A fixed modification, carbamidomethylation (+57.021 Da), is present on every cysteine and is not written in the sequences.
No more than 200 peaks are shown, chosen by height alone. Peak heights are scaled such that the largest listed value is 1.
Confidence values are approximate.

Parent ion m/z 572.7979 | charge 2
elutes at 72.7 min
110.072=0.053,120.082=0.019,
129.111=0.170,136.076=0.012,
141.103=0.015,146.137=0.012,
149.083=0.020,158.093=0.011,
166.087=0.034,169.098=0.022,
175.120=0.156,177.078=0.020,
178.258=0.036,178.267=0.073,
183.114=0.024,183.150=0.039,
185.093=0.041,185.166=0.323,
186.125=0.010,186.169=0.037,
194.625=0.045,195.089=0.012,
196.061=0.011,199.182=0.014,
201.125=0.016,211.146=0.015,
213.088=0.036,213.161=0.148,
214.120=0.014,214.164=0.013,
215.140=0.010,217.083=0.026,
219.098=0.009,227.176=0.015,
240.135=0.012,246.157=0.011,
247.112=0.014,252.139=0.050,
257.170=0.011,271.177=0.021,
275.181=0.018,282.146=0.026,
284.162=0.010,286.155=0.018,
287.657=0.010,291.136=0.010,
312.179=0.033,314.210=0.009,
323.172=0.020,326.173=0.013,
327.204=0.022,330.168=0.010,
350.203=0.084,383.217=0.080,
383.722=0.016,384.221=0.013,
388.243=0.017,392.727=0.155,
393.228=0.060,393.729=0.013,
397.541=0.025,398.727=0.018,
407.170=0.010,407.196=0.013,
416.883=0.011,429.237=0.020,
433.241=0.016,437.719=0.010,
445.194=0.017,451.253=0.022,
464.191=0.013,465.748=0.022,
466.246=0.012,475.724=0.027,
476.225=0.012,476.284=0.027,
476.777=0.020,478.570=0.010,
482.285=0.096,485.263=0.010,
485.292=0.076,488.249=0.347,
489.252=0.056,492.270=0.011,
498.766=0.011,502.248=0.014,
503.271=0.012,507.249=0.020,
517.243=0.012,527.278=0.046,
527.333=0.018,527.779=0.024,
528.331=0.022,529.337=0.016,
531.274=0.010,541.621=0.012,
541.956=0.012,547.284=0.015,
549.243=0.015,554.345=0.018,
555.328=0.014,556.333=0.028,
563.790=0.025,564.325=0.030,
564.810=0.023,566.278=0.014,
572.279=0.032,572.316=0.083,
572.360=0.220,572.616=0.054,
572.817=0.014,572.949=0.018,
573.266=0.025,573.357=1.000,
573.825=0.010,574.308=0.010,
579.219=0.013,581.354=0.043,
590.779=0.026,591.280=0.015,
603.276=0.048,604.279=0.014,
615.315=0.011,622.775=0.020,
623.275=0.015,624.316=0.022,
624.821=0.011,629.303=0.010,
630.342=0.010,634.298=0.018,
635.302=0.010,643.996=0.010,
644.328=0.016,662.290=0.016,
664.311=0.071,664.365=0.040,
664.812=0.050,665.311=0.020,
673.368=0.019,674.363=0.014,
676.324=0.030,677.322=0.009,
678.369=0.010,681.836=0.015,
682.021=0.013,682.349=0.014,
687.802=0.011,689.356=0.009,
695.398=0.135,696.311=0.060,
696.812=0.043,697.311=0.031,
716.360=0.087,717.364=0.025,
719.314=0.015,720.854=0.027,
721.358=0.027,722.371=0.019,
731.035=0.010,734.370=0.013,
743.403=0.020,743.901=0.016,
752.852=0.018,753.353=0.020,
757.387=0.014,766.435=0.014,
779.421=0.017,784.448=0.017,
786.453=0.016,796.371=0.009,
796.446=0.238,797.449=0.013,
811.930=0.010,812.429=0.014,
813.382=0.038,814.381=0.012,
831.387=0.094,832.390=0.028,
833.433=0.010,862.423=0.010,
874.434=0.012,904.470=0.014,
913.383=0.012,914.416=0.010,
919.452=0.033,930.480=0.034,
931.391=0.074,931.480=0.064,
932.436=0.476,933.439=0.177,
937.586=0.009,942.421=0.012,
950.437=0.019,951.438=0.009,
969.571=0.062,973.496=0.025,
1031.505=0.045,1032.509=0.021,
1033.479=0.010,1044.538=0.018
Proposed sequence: IVTDLDPSER (confidence 0.65); else LVTDLDPSER (confidence 0.35)
These differ only by I and L, which have the same mass.
Measured neutral mass: 1143.581 Da
Labelled peaks, taking the likeliest candidate: y1 +R (175.12), y4 +PSE (488.25), y5 +D (603.28), y6 +L (716.36), y7 +D (831.39), y8 +T (932.44), y9 +V (1031.51), b2 +IV (213.16), b3 +T (314.21), b4 +D (429.24), y1-NH3 (158.09), y2-H2O (286.16), y7-H2O (813.38), y7-H2O++ (407.20), y9-H2O++ (507.25), a2 (185.17), precursor-H2O++ (563.79), internal LDP (326.17), internal TDL (330.17), internal TDLD (445.19), a2 iso1 (186.17), b2 iso1 (214.16), y4 iso1 (489.25), y5 iso1 (604.28), y6 iso1 (717.36), y7-H2O iso1 (814.38), y7 iso1 (832.39), y8 iso1 (933.44), y9 iso1 (1032.51)

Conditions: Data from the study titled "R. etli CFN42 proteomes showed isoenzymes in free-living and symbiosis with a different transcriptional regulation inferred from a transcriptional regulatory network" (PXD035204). Sample source (organism): Rhizobium etli CFN 42. Sample conditions: strain: CFN42; material: bacteroids from root nodules; setting: symbiosis with Phaseolus vulgaris; time: 18 days post-inoculation. Digestion enzyme: trypsin. The measurements used LTQ as the mass spectrometer and HCD for fragmentation.